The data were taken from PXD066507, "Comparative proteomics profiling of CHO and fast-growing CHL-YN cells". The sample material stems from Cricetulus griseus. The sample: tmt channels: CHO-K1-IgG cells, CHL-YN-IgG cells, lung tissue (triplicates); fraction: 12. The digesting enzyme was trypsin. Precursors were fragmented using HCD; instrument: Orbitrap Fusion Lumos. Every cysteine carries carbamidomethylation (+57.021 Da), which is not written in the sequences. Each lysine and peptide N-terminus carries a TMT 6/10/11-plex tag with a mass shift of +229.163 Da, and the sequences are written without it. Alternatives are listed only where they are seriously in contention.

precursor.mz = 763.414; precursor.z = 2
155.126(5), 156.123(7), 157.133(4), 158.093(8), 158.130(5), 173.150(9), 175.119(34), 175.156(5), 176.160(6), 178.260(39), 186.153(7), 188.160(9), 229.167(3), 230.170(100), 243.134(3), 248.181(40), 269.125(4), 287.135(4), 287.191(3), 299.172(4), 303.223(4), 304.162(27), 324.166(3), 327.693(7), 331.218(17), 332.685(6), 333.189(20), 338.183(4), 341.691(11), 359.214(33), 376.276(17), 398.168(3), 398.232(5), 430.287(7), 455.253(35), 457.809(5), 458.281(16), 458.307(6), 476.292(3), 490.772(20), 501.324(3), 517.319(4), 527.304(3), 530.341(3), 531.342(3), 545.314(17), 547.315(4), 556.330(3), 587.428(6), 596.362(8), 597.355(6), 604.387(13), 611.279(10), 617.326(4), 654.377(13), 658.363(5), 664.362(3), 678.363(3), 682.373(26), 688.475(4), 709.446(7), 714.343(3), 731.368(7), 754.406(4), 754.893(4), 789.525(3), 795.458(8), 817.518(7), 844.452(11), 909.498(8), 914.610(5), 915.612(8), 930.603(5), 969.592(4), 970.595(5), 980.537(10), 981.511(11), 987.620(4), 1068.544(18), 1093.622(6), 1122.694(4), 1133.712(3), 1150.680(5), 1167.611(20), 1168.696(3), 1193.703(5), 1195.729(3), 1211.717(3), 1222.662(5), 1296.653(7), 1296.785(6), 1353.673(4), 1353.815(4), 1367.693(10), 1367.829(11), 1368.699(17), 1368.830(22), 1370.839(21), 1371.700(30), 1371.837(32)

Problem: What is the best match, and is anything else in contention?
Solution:
1) EVSHLNALEER - 99%

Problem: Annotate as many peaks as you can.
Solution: 230.17: tag ion; 455.25: b6^2; 175.12: y1; 359.21: b1; 304.16: y2; 682.37: b4; 1167.61: y10; 490.77: b7^2; 1068.54: y9; 545.31: b3; 331.22: a1; 458.28: b2; 654.38: a4; 844.45: y7; 981.51: y8; 980.54: b7; 909.50: b6; 795.46: b5; 158.09: y1-NH3; 430.29: a2; 731.37: y6; 1093.62: b8; 1222.66: b9; 398.23: b5^2; 287.14: y2-NH3; 754.89: parent-NH3^2; 617.33: y5; 517.32: a3; 299.17: int. LNA; 754.41: parent-H2O^2; 338.18: int. SHL; 547.32: b8^2; 324.17: int. VSH; 527.30: b3-H2O; 664.36: b4-H2O; 714.34: y6-NH3

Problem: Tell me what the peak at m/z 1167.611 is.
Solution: For m/z 1167.611, the assignment is y10: the last 10 residues (VSHLNALEER), charge 1+.

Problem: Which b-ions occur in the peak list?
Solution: b1, b2, b3, b4, b5, b6, b7, b8 and b9.

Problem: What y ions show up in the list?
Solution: y1, y2, y5, y6, y7, y8, y9 and y10.

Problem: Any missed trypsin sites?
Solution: None present.